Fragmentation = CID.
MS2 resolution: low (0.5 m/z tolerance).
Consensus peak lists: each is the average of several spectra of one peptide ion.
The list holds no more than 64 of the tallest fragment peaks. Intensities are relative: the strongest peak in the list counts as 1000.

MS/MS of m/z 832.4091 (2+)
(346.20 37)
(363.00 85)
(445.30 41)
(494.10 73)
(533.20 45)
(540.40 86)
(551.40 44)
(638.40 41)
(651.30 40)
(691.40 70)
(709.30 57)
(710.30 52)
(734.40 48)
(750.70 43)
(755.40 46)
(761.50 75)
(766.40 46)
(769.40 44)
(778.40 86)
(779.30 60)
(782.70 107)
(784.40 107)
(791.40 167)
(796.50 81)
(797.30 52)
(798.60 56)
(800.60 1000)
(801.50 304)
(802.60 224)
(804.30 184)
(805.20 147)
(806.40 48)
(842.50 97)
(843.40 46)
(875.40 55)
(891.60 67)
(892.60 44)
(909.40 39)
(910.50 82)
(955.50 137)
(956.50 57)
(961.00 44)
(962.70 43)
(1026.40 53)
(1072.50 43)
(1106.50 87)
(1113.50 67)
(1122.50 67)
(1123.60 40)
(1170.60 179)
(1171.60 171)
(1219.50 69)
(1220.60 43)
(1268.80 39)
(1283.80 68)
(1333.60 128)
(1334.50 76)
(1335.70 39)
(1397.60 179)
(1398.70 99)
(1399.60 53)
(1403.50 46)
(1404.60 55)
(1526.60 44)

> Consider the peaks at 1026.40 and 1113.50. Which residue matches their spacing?
A difference of 87.10 is observed; it matches serine (S), residue mass 87.03.

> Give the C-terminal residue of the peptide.
The residue is lysine (K).

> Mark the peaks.
445.30 = y4, 755.40 = y6 +YM(ox), 842.50 = y7 +S, 955.50 = y8 +L, 1026.40 = y9 +A, 1113.50 = y10 +S, 1170.60 = y11 +G, 1283.80 = y12 +L, 1397.60 = y13 +N, 494.10 = b4, 551.40 = b5 +G, 638.40 = b6 +S, 709.30 = b7 +A, 909.40 = b9 +LS, 1072.50 = b10 +Y, 1219.50 = b11 +M(ox), 1403.50 = b13 +LA, 363.00 = b3-H2O, 533.20 = b5-H2O, 691.40 = b7-H2O, 804.30 = b8-H2O, 843.40 = y7 M+1, 956.50 = y8 M+1, 1220.60 = b11 M+1, 1398.70 = y13 M+1

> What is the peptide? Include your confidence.
HENLGSALSYM(ox)LANK
Confidence: almost certain

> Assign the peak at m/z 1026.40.
m/z 1026.40 is labelled y9, which refers to the last 9 residues (ALSYMLANK), charge 1+.